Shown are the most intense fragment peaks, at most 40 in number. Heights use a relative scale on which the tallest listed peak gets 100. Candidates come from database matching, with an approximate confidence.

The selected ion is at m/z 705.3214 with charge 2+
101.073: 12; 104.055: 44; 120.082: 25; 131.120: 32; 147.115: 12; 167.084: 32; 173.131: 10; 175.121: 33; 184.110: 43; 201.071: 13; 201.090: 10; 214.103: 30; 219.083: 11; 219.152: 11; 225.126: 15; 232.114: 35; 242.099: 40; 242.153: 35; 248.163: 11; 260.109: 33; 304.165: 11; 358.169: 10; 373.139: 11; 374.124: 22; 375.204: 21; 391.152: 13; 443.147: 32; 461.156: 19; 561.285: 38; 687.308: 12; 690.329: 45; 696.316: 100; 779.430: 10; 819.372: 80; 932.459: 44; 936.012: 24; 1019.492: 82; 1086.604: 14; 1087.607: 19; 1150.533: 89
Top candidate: QMMSLEEWAER
How sure: near certain, 99%
Mods: none; Calculated mass: 1408.6115 Da; Precursor mass error: +11.9 ppm; Matched intensity: 68%; Bonds covered: 9 of 10; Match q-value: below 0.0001; Observed mass: 1408.628 Da; Order taken from the database: Q1-M2
Labelled peaks:
m/z 101.07: a1
m/z 104.06: Imm-M
m/z 175.12: y1
m/z 201.07: MS-H2O internal
m/z 201.09: AE internal
m/z 219.08: MS internal
m/z 232.11: a2
m/z 242.10: b2-H2O
m/z 260.11: b2
m/z 304.17: y2
m/z 373.14: b3-H2O
m/z 374.12: b3-NH3
m/z 375.20: y3
m/z 391.15: b3
m/z 461.16: b4-NH3
m/z 561.29: y4
m/z 690.33: y5
m/z 696.32: precursor-H2O 2+
m/z 819.37: y6
m/z 932.46: y7
m/z 1019.49: y8
m/z 1150.53: y9

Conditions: Conditions of this sample: material: bacterial cells; medium: meat simulation medium; time: exponential growth phase. Protein digestion was performed with trypsin. For these measurements the instrument was Q Exactive HF-X and fragmentation was done by HCD.